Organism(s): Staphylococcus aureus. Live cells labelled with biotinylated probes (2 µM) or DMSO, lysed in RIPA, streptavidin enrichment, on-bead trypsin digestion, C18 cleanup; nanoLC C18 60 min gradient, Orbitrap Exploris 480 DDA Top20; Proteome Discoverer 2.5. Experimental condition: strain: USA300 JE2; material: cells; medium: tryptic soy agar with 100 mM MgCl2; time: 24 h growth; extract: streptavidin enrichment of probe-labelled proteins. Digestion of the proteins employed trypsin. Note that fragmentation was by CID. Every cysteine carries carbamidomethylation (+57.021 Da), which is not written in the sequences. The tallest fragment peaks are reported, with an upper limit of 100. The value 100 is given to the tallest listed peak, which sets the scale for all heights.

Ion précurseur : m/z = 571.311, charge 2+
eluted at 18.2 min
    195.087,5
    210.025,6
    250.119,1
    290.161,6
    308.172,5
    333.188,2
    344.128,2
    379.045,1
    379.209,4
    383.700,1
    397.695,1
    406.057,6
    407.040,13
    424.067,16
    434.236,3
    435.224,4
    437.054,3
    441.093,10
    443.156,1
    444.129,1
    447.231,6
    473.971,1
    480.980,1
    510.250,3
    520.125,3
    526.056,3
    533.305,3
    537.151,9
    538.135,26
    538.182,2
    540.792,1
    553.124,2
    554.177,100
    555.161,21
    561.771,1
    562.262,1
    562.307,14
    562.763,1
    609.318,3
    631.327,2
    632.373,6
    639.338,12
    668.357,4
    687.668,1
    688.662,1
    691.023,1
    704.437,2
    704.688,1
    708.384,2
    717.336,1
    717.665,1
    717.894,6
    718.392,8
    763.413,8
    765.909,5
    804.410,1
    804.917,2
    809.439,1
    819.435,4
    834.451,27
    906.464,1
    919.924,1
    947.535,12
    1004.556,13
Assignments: b2+ = 195.087 | b3-H2O+ = 290.161 | b3+ = 308.172 | y3+ = 333.188 | b4+ = 379.209 | y4+ = 434.236 | b5+ = 510.250 | y5+ = 533.305 | precursor-H2O++ = 562.307 | b6+ = 609.318 | y6+ = 632.373 | b7+ = 708.384 | y7+ = 763.413 | b8+ = 809.439 | y8+ = 834.451 | y9+ = 947.535 | y10+ = 1004.556
Sequence: HGIAMVVTGTR (prob. 0.99)
Molecular formula: C48H84N16O14S
Calculated monoisotopic mass: 1140.6074 Da
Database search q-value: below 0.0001
From protein: Bifunctional purine biosynthesis protein PurH (purH, P67543)
Organism: Staphylococcus aureus
Precursor neutral mass: 1140.607 Da